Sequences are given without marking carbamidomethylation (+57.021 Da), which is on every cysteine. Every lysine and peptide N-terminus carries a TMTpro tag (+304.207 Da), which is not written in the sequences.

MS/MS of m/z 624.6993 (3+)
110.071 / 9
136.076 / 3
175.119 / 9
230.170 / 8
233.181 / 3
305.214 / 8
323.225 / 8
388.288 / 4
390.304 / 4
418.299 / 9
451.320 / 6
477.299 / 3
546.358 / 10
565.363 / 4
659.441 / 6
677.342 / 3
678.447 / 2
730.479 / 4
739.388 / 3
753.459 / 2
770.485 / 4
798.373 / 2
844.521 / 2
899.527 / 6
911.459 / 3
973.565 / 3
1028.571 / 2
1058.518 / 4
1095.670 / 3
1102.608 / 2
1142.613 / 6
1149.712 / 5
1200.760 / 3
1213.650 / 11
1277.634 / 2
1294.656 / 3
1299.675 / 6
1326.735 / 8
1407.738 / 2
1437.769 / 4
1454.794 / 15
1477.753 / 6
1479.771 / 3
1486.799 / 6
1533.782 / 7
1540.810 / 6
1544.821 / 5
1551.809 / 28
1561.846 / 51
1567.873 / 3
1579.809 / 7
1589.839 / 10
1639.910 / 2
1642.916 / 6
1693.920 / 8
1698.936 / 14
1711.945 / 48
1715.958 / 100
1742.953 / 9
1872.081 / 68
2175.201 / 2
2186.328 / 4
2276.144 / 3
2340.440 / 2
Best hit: IQLANEEYKR 99%
Elemental formula: C71[13C]14H140N18[15N]4O24
Calculated monoisotopic mass: 1871.0762 Da
Precursor error: -0.1 ppm
Bond coverage: 8 of 9
Measured neutral mass: 1871.076 Da
Residues whose order the peaks leave open: Y8-K9
Interpreted peaks: 175.119: y(1); 770.485: y(3); 899.527: y(4); 1028.571: y(5); 1142.613: y(6); 1213.650: y(7); 1326.735: y(8); 1454.794: y(9); 418.299: b(1); 546.358: b(2); 659.441: b(3); 730.479: b(4); 844.521: b(5); 973.565: b(6); 1102.608: b(7); 753.459: y(3)-NH3; 1437.769: y(9)-NH3; 390.304: a(1); 1872.081: prec; 136.076: immonium Y; 305.214: tag ion

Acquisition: In terms of species, the sample is from Rattus norvegicus. Recorded for this sample: material: hippocampus; time: young adult (8 weeks old at start); tmt mix: ethanol gavage and water gavage rats; fraction: 7. Proteins were digested with trypsin. The mass spectrometer was Q Exactive HF.